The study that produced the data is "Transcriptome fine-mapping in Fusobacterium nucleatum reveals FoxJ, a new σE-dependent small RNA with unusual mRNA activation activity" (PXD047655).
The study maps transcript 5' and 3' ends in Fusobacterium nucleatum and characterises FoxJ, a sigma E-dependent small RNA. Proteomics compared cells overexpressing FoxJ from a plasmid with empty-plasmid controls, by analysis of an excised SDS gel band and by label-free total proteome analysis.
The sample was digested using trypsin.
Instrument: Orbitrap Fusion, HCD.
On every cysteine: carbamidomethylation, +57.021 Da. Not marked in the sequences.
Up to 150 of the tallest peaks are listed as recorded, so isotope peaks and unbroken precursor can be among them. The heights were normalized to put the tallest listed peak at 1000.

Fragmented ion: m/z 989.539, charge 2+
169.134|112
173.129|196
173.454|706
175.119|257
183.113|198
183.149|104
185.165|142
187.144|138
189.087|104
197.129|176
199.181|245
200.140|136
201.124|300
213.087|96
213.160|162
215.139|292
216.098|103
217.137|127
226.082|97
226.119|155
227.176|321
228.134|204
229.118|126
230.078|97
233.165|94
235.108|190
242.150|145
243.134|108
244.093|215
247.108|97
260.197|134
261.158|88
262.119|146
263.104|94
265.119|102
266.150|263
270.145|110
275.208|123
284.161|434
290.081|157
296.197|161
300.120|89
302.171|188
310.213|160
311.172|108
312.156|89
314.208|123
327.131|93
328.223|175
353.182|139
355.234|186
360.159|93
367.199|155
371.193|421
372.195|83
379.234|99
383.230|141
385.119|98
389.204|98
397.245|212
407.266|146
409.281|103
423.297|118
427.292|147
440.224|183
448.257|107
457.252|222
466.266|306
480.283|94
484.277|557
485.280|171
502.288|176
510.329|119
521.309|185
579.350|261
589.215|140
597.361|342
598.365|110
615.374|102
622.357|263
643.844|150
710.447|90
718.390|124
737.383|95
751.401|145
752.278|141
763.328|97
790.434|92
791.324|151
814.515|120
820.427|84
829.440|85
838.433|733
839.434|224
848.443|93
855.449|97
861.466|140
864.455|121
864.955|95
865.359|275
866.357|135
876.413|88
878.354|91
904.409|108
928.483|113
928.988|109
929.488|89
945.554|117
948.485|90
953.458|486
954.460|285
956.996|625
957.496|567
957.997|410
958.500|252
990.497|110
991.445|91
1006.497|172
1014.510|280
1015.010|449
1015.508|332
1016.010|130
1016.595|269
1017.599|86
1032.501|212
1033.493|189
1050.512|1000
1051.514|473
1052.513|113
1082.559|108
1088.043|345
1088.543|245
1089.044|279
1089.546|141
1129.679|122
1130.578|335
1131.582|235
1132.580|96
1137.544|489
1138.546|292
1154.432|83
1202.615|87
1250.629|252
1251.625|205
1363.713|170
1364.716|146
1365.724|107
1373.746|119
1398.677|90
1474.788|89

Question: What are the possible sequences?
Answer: ISTVTILISPN(deam)SETNFLK
Probability: 99%

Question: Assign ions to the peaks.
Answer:
mz,ion
1050.512,y9
838.433,y7
484.277,b5-18
1137.544,y10
953.458,y8
1051.514,y9 M+1
284.161,b3-18
597.361,b6-18
201.124,b2
1138.546,y10 M+1
954.460,y8 M+1
622.357,y5
1250.629,y11
839.434,y7 M+1
1032.501,y9-18
1251.625,y11 M+1
183.113,b2-18
173.129,a2
302.171,b3
521.309,y4
502.288,b5
328.223,TIL internal
485.280,b5-18 M+1
1363.713,y12
296.197,VTI-18 internal
310.213,TIL-18 internal
427.292,VTIL internal
1364.716,y12 M+1
407.266,y3
751.401,y6
383.230,b4-18
260.197,y2
314.208,VTI internal
1052.513,y9 M+2
598.365,b6-18 M+1
1365.724,y12 M+2
615.374,b6
389.204,STVT internal
710.447,b7-18
300.120,SPN(deam) internal
820.427,y7-18

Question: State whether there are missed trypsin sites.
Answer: There are none.

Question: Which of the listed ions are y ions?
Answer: y2, y3, y4, y5, y6, y7, y8, y9, y10, y11 and y12.

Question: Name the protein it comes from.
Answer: ABC transporter, substrate-binding protein, family 5 (dppA, D5RB36), residues 210 to 227.